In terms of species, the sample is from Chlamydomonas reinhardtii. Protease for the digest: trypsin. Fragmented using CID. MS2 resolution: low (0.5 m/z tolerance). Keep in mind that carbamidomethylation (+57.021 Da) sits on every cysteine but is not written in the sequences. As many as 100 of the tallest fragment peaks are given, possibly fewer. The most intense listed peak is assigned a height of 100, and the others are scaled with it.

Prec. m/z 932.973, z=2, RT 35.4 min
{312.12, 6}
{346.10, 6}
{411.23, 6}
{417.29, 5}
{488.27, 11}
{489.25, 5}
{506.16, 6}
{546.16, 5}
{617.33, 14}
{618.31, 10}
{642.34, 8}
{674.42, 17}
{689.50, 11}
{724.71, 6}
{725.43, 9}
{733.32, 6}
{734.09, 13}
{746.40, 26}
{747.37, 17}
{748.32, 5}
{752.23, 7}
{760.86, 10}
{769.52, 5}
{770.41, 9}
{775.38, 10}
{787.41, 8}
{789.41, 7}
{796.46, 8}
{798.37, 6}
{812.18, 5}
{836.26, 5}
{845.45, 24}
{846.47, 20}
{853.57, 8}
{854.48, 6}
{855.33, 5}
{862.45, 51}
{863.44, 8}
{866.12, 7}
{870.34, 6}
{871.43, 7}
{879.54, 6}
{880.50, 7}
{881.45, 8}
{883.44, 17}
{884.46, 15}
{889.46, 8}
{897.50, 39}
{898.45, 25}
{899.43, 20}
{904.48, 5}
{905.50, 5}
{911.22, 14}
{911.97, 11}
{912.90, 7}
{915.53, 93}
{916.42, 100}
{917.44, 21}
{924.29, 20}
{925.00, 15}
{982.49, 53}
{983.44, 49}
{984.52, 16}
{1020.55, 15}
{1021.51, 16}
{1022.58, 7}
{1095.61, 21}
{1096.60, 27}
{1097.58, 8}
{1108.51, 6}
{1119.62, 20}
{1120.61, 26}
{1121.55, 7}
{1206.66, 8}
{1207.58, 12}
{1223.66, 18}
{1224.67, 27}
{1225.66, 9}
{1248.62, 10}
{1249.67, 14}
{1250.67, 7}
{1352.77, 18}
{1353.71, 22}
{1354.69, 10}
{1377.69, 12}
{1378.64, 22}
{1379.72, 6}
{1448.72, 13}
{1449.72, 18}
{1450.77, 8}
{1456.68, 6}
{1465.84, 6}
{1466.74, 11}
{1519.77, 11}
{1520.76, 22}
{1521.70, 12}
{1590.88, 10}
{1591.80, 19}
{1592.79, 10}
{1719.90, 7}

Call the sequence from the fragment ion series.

For the precursor at m/z 932.973 in charge state 2+, the neutral mass is 1863.931 Da.

y series, reading in from the C-terminus, initial value water plus a proton (19.018):
y ion 346.10: +327.08 = a gap (residues unknown)
y ion 417.29: +71.19 = A
y ion 488.27: +70.98 = A
y ion 617.33: +129.06 = E
y ion 746.40: +129.07 = E
y ion 845.45: +99.05 = V
y ion 982.49: +137.04 = H
y ion 1095.61: +113.12 = L/I
y ion 1223.66: +128.05 = K/Q
y ion 1352.77: +129.11 = E
y ion 1465.84: +113.07 = L/I
What remains between the final y ion and the whole peptide (MH+)? 399.10 = a gap (residues unknown)

b ions read from the N-terminal end; the starting point is a proton (1.007):
b ion 642.34: +641.33 = a gap (residues unknown)
b ion 770.41: +128.07 = K/Q
b ion 883.44: +113.03 = L/I
b ion 1020.55: +137.11 = H
b ion 1119.62: +99.07 = V
b ion 1248.62: +129.00 = E
b ion 1377.69: +129.07 = E
b ion 1448.72: +71.03 = A
b ion 1519.77: +71.05 = A
b ion 1590.88: +71.11 = A
Last b ion to whole peptide (MH+, less water): 256.05 = a mass that would fit K/Q + K/Q

Result: [399.10]LE(K/Q)LHVEEAAA[256.05], incomplete where a mass is shown. Read L as L or I.

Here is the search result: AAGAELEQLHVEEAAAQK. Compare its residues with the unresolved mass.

Gap 399.10 -> AAGAE (399.175)
Gap 256.05 -> QK (256.154)
The whole peptide comes to 1863.933 Da, against 1863.931 measured.

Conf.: very high
Fragment matches: y3 = 346.10 | y4 = 417.29 | y5 = 488.27 | y6 = 617.33 | b7 = 642.34 | b13++ = 689.50 | y13++ = 733.32 | y7 = 746.40 | b8-H2O = 752.23 | b8 = 770.41 | y8 = 845.45 | b9 = 883.44 | y17++ = 897.50 | p-H2O++ = 924.29 | y9 = 982.49 | b10 = 1020.55 | y10 = 1095.61 | b11 = 1119.62 | y11-NH3 = 1206.66 | y11 = 1223.66 | b12 = 1248.62 | y12 = 1352.77 | b13 = 1377.69 | b14 = 1448.72 | y13 = 1465.84 | b15 = 1519.77 | b16 = 1590.88